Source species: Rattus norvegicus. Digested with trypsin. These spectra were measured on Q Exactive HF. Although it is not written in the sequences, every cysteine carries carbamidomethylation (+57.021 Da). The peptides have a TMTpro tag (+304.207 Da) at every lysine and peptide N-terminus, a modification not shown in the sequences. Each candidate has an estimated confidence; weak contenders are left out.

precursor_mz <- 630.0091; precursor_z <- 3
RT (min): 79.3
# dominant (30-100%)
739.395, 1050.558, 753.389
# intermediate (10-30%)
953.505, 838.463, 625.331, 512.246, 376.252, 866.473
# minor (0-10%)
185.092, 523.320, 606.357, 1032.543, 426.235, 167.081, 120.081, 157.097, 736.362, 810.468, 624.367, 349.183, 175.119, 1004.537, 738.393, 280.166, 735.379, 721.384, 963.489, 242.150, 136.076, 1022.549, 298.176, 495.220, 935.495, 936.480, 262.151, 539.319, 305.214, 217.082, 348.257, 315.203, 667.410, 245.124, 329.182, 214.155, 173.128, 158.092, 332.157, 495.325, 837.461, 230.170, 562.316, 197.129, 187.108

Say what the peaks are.
ion	m/z
b4	739.395
y9	1050.558
y6	753.389
y8	953.505
b5	838.463
y5	625.331
y4	512.246
b1	376.252
y7	866.473
internal PS	185.092
b2	523.320
b3-H2O	606.357
y9-H2O	1032.543
internal PSIQ	426.235
internal PS-H2O	167.081
imm. F	120.081
internal PS-CO	157.097
y6-NH3	736.362
a5	810.468
b3	624.367
y3	349.183
y1	175.119
b7-H2O	1004.537
internal PSI-H2O	280.166
y6-H2O	735.379
b4-H2O	721.384
internal IQ	242.150
imm. Y	136.076
b7	1022.549
internal PSI	298.176
y4-NH3	495.220
y8-H2O	935.495
y8-NH3	936.480
y2	262.151
internal PSIQI	539.319
intact tag	305.214
internal TD	217.082
a1	348.257
y2-NH3	245.124
internal SIQ	329.182
internal IQ-CO	214.155
y1-NH3	158.092
y3-NH3	332.157
a2	495.325
internal VP	197.129

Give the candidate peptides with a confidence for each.
1. AFTDVPSIQIYSSR | 0.99

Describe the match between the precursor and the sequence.
-0.4 ppm, based on a calculated m/z of 630.0094.

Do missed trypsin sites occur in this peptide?
None were missed.